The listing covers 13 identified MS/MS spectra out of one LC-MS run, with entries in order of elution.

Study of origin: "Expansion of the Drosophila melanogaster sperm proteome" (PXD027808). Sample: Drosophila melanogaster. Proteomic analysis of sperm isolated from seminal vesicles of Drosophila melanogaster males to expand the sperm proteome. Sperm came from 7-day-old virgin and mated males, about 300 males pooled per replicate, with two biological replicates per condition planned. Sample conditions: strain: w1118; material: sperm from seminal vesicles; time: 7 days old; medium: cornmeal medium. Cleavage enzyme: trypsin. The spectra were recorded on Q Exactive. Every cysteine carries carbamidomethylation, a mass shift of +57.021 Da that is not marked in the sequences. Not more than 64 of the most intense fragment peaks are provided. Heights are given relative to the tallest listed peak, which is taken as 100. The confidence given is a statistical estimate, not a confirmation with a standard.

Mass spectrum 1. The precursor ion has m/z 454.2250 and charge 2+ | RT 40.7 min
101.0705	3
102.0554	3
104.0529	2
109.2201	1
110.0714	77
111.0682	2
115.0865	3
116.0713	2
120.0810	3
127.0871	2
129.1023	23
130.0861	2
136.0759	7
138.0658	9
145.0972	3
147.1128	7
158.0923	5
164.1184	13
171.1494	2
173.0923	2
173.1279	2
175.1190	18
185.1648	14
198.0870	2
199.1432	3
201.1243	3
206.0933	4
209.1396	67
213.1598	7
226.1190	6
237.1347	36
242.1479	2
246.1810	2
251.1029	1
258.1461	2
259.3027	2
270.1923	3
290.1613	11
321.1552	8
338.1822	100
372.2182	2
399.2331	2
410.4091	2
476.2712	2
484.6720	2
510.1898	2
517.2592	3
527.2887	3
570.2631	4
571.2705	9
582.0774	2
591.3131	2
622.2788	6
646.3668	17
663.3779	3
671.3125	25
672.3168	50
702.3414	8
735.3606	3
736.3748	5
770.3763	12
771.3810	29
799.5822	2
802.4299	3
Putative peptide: HVAFDYR
Match probability: 90%
Mods: none; Stretches of unproven order: A3-D5
Fragment annotation:
imm. H 110.0714
imm. F 120.0810
imm. Y 136.0759
y1-NH3 158.0923
y1 175.1190
a2 209.1396
b2 237.1347
b3-H2O 290.1613
y2-NH3 321.1552
y2 338.1822
b5 570.2631
y5 671.3125
y6 770.3763

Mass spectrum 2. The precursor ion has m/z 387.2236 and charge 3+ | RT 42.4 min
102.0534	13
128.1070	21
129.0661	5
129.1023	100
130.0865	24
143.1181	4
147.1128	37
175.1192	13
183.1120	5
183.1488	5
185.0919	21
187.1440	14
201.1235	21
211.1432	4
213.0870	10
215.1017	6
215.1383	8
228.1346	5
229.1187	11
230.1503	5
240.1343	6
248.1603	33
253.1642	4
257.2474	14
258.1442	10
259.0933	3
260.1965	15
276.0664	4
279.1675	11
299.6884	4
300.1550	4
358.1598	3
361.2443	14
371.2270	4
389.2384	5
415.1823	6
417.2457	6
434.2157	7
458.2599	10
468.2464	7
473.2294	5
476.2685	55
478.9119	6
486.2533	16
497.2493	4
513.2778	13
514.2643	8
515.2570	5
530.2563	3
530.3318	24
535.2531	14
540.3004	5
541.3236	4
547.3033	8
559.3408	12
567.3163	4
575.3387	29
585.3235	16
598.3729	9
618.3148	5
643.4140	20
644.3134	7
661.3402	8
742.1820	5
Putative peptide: VKEEVVDLTK
Match probability: 99%
Mods: none; Taxon: Drosophila melanogaster; Stretches of unproven order: V1-E4
Fragment annotation:
imm. E 102.0534
y1-H2O 129.1023
y1-NH3 130.0865
y1 147.1128
b2-NH3 211.1432
y2-H2O 230.1503
y2 248.1603
y5-H2O++ 279.1675
EEV internal 358.1598
y3 361.2443
y4-H2O 458.2599
b4-H2O 468.2464
y4 476.2685
b4 486.2533
b5-H2O 567.3163
y5 575.3387
b5 585.3235

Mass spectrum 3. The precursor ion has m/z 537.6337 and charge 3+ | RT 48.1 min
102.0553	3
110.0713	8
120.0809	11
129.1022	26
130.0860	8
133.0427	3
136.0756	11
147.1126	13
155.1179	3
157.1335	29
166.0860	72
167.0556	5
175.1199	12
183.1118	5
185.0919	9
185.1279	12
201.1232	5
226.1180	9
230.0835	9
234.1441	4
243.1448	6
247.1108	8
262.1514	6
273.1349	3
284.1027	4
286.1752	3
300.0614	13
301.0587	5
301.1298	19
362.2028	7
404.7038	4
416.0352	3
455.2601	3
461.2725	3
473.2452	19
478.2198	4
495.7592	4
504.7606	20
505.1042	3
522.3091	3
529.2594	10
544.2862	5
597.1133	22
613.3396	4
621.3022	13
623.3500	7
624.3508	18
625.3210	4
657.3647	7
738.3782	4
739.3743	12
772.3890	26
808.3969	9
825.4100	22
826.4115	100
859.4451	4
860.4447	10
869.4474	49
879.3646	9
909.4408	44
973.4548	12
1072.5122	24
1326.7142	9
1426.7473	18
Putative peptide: ALTTLNKPDLAPNSR
Match probability: 99%
Mods: none; Taxon: Drosophila melanogaster; Stretches of unproven order: A1-L2, T4-K7, P12-N13
Fragment annotation:
a2 157.1335
y1 175.1199
b2 185.1279
y2 262.1514
b3 286.1752
y4 473.2452
y5 544.2862
y6 657.3647
y7 772.3890
y8 869.4474
y13 1426.7473
Further peaks fit a co-eluting peptide: YKEDVEDICVGASK, charge 3, m/z 538.26; its peaks: y1 147.1126, y2 234.1441, y4 362.2028, y5 461.2725, y6 621.3022, b7 879.3646

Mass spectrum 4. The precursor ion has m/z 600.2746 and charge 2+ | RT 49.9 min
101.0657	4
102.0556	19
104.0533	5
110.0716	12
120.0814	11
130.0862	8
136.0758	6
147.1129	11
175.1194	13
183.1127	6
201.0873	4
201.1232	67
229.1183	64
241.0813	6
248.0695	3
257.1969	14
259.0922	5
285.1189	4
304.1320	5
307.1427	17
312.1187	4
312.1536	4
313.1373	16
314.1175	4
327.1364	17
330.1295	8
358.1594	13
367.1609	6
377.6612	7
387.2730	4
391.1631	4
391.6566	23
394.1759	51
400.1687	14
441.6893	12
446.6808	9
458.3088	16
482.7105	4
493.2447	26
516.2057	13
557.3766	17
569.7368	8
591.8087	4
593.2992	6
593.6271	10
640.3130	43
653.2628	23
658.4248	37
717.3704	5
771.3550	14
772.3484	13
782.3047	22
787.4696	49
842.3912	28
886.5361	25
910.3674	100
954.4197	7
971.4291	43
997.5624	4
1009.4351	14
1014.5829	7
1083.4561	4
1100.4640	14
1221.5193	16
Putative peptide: VEEAMFVSCK
Match probability: 99%
Mods: only the fixed ones; Taxon: Drosophila melanogaster; Stretches of unproven order: V1-E2
Fragment annotation:
imm. E 102.0556
imm. M 104.0533
imm. F 120.0814
y1-NH3 130.0862
y1 147.1129
EA internal 201.0873
a2 201.1232
b2 229.1183
EE-H2O internal 241.0813
SC internal 248.0695
EE internal 259.0922
y2 307.1427
EEA-H2O internal 312.1187
EEA internal 330.1295
b3 358.1594
y3 394.1759
y4 493.2447
y5 640.3130
y6 771.3550
y7 842.3912
y8 971.4291
y9-NH3 1083.4561
Further peaks fit a co-eluting peptide: ERDDHEQVETVALVR, charge 3, m/z 599.30; its peaks: y1 175.1194, y3 387.2730, y4 458.3088, b4 516.2057, y5 557.3766, b5 653.2628, y6 658.4248, b6 782.3047, y7 787.4696, y8 886.5361, b7 910.3674, b8 1009.4351

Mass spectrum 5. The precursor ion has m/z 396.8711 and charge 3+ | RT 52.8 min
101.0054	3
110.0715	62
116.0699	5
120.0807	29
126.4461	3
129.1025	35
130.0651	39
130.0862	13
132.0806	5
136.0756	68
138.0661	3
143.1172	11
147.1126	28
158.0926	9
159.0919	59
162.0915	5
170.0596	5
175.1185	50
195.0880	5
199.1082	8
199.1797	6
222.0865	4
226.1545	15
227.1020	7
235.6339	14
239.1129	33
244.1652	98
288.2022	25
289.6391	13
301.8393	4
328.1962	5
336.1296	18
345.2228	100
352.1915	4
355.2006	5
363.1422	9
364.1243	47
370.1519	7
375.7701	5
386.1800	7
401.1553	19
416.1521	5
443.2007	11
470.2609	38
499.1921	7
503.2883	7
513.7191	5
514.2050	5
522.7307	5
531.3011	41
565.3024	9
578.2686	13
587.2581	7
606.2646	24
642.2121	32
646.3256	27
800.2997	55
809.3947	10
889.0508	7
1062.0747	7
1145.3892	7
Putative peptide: THFGYLPEPK
Match probability: 99%
Mods: none; Taxon: Drosophila melanogaster; Stretches of unproven order: T1-H2, P7-E8
Fragment annotation:
imm. H 110.0715
imm. F 120.0807
y1-H2O 129.1025
y1-NH3 130.0862
imm. Y 136.0756
y1 147.1126
y2-H2O 226.1545
y4++ 235.6339
b2 239.1129
y2 244.1652
y3-H2O 355.2006
b3 386.1800
b4 443.2007
y4 470.2609
a5 578.2686
b5 606.2646

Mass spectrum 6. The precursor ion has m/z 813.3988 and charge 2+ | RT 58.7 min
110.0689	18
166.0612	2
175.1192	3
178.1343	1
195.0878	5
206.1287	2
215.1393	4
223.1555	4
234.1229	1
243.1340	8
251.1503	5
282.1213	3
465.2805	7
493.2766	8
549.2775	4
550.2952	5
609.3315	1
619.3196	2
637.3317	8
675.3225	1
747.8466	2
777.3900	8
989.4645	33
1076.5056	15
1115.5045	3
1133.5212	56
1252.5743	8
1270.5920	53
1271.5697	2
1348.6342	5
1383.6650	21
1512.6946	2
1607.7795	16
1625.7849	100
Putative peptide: LELHGSPDVESWTR
Match probability: 99%
Mods: none; Taxon: Drosophila melanogaster; Stretches of unproven order: P7-D8, V9-E10, S11-T13
Fragment annotation:
imm. H 110.0689
y1 175.1192
HG internal 195.0878
a2 215.1393
LH-CO internal 223.1555
b2 243.1340
LH internal 251.1503
HGS internal 282.1213
a4 465.2805
b4 493.2766
y4 549.2775
b5 550.2952
a6 609.3315
b6-H2O 619.3196
b6 637.3317
y13-H2O++ 747.8466
y6 777.3900
y8 989.4645
y9 1076.5056
y10-H2O 1115.5045
y10 1133.5212
y11-H2O 1252.5743
y11 1270.5920
y12 1383.6650
y13 1512.6946
prec 1625.7849

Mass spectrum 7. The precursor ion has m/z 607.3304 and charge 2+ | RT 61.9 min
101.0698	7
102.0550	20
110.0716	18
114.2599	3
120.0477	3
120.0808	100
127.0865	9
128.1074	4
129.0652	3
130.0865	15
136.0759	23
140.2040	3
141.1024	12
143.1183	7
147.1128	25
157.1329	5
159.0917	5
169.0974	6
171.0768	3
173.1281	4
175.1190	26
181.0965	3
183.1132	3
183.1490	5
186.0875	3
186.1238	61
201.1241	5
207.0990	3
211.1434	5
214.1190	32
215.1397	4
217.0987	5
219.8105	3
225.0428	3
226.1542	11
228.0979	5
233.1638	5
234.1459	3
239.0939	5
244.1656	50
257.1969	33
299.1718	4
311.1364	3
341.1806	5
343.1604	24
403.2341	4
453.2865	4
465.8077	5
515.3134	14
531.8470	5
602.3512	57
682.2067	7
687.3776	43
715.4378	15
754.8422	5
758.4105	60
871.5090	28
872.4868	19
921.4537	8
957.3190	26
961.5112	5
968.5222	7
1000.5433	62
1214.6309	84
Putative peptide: NVELAGNILDR
Match probability: 99%
Mods: none; Taxon: Drosophila melanogaster; Stretches of unproven order: N1-V2, G6-I8, L9-D10
Fragment annotation:
imm. E 102.0550
y1 175.1190
a2 186.1238
b2 214.1190
b3 343.1604
y3 403.2341
y6 687.3776
y7 758.4105
y8 871.5090
y9 1000.5433

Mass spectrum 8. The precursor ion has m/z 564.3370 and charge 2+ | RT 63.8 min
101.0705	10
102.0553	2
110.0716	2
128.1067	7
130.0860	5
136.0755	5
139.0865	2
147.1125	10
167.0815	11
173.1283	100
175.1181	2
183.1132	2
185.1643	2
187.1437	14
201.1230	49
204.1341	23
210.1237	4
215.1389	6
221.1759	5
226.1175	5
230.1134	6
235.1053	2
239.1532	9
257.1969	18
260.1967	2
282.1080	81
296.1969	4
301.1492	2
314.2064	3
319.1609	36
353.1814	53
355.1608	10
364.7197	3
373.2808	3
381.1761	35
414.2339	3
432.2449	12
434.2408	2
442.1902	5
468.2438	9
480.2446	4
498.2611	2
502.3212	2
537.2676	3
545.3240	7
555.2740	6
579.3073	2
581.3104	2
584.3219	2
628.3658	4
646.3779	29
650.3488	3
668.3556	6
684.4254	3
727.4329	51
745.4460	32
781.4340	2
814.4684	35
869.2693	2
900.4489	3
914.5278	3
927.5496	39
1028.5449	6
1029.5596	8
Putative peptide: TVISPQELLK
Match probability: 99%
Mods: none; Stretches of unproven order: T1-V2, P5-Q6
Fragment annotation:
imm. Q 101.0705
imm. E 102.0553
y1-NH3 130.0860
y1 147.1125
a2 173.1283
b2-H2O 183.1132
b2 201.1230
y2 260.1967
b3-H2O 296.1969
b3 314.2064
PQE internal 355.1608
y3 373.2808
SPQE internal 442.1902
PQEL internal 468.2438
y4 502.3212
y6 727.4329
y7 814.4684
y8 927.5496

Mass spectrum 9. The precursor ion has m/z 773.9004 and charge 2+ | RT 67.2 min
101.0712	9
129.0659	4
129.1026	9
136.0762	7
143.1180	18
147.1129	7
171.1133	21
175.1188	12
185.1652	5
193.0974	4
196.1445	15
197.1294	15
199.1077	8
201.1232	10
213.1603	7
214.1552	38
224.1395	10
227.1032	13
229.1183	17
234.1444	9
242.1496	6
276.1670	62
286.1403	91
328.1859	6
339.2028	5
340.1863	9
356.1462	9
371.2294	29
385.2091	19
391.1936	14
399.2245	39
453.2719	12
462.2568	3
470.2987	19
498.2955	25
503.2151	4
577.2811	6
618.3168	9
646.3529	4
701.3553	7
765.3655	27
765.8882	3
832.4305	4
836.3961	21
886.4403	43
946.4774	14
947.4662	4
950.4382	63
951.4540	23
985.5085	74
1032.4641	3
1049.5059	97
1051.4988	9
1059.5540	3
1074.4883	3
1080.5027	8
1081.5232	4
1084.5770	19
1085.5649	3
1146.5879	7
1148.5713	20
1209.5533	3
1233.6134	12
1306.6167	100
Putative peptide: GLDLVVNAM(ox)NIDTR
Match probability: 99%
Mods: oxidation on M9; Taxon: Drosophila melanogaster; Stretches of unproven order: G1-L2, N10-I11
Fragment annotation:
a2 143.1180
b2 171.1133
y1 175.1188
LV-CO internal 185.1652
LD-CO internal 201.1232
LV internal 213.1603
LD internal 229.1183
y2 276.1670
b3 286.1403
DLV internal 328.1859
a4 371.2294
y3 391.1936
b4 399.2245
a5 470.2987
b5 498.2955
y5 618.3168
y6-CH4SO 701.3553
y6 765.3655
y7 836.3961
y8-CH4SO 886.4403
y8 950.4382
y9-CH4SO 985.5085
y9 1049.5059
y10-CH4SO 1084.5770
y10 1148.5713
Further peaks fit a co-eluting peptide: QLPEEFNIDEVSK, charge 2, m/z 774.38; its peaks: y1 147.1129, y2 234.1444, b2 242.1496, b3 339.2028, y4 462.2568, y5 577.2811, y11 1306.6167

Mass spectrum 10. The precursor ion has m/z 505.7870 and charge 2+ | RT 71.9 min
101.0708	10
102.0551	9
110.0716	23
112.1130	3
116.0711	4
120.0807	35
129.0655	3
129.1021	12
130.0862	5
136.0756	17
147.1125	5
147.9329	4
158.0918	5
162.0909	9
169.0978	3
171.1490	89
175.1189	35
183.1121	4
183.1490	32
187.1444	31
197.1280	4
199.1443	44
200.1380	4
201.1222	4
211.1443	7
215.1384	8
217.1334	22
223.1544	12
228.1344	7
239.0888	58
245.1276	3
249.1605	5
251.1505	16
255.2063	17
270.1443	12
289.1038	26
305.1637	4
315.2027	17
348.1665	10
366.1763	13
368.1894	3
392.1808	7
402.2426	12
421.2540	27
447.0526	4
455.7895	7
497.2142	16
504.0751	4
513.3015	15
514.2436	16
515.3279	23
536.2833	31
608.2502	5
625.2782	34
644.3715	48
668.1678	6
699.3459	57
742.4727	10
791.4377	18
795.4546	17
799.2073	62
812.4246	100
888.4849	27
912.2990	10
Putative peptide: VVLYDVFR
Match probability: 99%
Mods: none; Taxon: Drosophila melanogaster; Stretches of unproven order: V6-F7
Fragment annotation:
imm. F 120.0807
imm. Y 136.0756
y1-NH3 158.0918
a2 171.1490
y1 175.1189
b2 199.1443
y2-NH3 305.1637
LYD internal 392.1808
y3 421.2540
y4 536.2833
y5 699.3459
y6 812.4246

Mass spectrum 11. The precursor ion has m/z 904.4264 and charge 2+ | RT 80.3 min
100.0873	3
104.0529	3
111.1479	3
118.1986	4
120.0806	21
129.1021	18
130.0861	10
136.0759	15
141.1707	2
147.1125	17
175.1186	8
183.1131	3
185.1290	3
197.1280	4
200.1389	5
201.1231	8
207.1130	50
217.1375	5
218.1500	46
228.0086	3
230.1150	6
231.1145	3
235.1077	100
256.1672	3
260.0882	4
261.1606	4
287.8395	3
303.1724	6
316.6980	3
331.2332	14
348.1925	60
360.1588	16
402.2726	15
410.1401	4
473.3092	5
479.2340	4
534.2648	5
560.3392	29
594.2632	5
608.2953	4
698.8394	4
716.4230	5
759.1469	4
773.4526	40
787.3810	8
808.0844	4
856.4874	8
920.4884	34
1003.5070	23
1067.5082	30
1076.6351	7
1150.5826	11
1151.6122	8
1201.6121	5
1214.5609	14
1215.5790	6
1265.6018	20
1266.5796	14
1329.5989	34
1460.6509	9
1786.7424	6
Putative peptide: SFLMDFM(ox)M(ox)GGVSAAIAK
Match probability: 99%
Mods: oxidation on M7 and oxidation on M8; Taxon: Drosophila melanogaster; Stretches of unproven order: S1-F2, G10-V11
Fragment annotation:
imm. M 104.0529
imm. F 120.0806
y1-H2O 129.1021
y1-NH3 130.0861
y1 147.1125
AI internal 185.1290
y2-H2O 200.1389
y2-NH3 201.1231
a2 207.1130
y2 218.1500
SAA internal 230.1150
b2 235.1077
AAI internal 256.1672
FL internal 261.1606
y3 331.2332
b3 348.1925
LMD internal 360.1588
y4 402.2726
DFM(ox) internal 410.1401
y5 473.3092
b4 479.2340
y11++ 534.2648
y6 560.3392
b5 594.2632
y8 716.4230
y9 773.4526
y15++ 787.3810
y10-CH4SO 856.4874
y10 920.4884
y11 1067.5082
y13 1329.5989
y14 1460.6509

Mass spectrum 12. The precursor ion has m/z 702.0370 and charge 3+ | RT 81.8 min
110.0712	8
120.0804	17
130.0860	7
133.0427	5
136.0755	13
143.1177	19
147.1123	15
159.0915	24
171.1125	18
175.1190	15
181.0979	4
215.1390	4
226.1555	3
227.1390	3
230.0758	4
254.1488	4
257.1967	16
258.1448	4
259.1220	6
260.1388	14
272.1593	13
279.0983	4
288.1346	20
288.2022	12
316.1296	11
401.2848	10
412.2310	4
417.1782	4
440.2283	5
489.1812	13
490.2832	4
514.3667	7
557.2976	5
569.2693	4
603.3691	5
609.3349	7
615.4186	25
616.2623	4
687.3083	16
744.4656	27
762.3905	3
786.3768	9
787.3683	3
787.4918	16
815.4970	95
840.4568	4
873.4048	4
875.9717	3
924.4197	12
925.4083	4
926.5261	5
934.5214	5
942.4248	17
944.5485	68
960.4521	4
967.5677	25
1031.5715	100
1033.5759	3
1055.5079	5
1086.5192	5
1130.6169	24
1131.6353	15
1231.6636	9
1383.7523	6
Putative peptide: YDTVHAVSSIPM(ox)ALLTLEK
Match probability: 99%
Mods: oxidation on M12; Taxon: Drosophila melanogaster; Stretches of unproven order: Y1-D2, T3-H5, A13-L14, T16-E18
Fragment annotation:
imm. H 110.0712
y1-NH3 130.0860
imm. Y 136.0755
y1 147.1123
y2-H2O 258.1448
b2 279.0983
PM(ox)A internal 316.1296
y4 490.2832
y5 603.3691
y17+++ 609.3349
b5 616.2623
b6 687.3083
b7 786.3768
y7 787.4918
b8 873.4048
y8 934.5214
b9-H2O 942.4248
b9 960.4521
y9 1031.5715
b10-H2O 1055.5079
Further peaks fit a co-eluting peptide: GLTWEAETLILR, charge 2, m/z 701.39; its peaks: b2 171.1125, y1 175.1190, b3 272.1593, y2 288.2022, y3 401.2848, y4 514.3667, y5 615.4186, y7 815.4970, y9 1130.6169, y10 1231.6636

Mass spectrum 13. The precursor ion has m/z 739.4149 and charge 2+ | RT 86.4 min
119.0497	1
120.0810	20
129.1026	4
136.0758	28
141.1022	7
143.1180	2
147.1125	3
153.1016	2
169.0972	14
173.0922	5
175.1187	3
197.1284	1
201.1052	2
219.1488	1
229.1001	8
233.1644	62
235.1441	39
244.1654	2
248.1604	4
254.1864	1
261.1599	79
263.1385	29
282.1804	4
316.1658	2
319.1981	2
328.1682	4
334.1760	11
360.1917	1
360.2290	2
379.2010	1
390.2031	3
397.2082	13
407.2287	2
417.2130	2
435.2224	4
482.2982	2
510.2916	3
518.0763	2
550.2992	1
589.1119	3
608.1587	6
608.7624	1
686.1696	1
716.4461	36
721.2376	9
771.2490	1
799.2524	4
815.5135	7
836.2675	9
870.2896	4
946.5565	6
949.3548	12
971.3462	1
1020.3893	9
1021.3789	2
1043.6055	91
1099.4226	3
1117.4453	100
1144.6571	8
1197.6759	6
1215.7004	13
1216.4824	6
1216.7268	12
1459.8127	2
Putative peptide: YVATPMVPFAILR
Match probability: 99%
Mods: none; Taxon: Drosophila melanogaster; Stretches of unproven order: Y1-V2, P8-L12
Fragment annotation:
imm. F 120.0810
imm. Y 136.0758
AT internal 173.0922
y1 175.1187
VP internal 197.1284
PM-CO internal 201.1052
PM internal 229.1001
a2 235.1441
b2 263.1385
b3-H2O 316.1658
PMV internal 328.1682
b3 334.1760
a4 407.2287
b4-H2O 417.2130
b4 435.2224
y6 716.4461
y7 815.5135
y8 946.5565
y9 1043.6055
y10 1144.6571
y11-H2O 1197.6759
y11 1215.7004